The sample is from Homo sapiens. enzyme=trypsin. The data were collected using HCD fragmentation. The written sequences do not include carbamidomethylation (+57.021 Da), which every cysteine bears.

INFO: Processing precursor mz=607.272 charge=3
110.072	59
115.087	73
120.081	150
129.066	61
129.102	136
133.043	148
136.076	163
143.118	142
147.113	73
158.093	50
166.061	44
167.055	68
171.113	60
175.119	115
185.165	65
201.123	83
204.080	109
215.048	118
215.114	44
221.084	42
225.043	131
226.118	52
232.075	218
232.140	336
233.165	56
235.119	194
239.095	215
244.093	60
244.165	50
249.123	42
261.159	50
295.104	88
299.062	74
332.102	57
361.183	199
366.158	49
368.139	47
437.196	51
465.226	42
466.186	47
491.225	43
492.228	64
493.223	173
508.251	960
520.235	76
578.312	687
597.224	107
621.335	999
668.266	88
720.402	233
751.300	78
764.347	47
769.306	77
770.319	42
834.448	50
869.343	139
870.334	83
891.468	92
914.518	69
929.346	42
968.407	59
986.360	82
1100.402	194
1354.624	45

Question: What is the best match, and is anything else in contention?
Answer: ACPHMATCGNVLFEGR
Certainty: confident, 99%

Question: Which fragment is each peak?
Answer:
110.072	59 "immonium H"
115.087	73 "none"
120.081	150 "immonium F"
129.066	61 "none"
129.102	136 "none"
133.043	148 "immonium C(cam)"
136.076	163 "none"
143.118	142 "none"
147.113	73 "none"
158.093	50 "y1-NH3"
166.061	44 "none"
167.055	68 "none"
171.113	60 "none"
175.119	115 "y1"
185.165	65 "none"
201.123	83 "none"
204.080	109 "a2"
215.048	118 "none"
215.114	44 "y2-NH3"
221.084	42 "none"
225.043	131 "none"
226.118	52 "none"
232.075	218 "b2"
232.140	336 "y2"
233.165	56 "int LF-CO"
235.119	194 "int PH"
239.095	215 "none"
244.093	60 "none"
244.165	50 "none"
249.123	42 "none"
261.159	50 "int LF"
295.104	88 "none"
299.062	74 "none"
332.102	57 "int CGN"
361.183	199 "y3"
366.158	49 "int PHM"
368.139	47 "none"
437.196	51 "int PHMA"
465.226	42 "none"
466.186	47 "b4"
491.225	43 "y4-NH3"
492.228	64 "none"
493.223	173 "none"
508.251	960 "y4"
520.235	76 "none"
578.312	687 "none"
597.224	107 "b5"
621.335	999 "y5"
668.266	88 "b6"
720.402	233 "y6"
751.300	78 "b7-H2O"
764.347	47 "none"
769.306	77 "b7"
770.319	42 "none"
834.448	50 "y7"
869.343	139 "none"
870.334	83 "none"
891.468	92 "y8"
914.518	69 "none"
929.346	42 "b8"
968.407	59 "none"
986.360	82 "b9"
1100.402	194 "b10"
1354.624	45 "y12"

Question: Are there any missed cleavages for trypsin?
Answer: Missed sites: 0.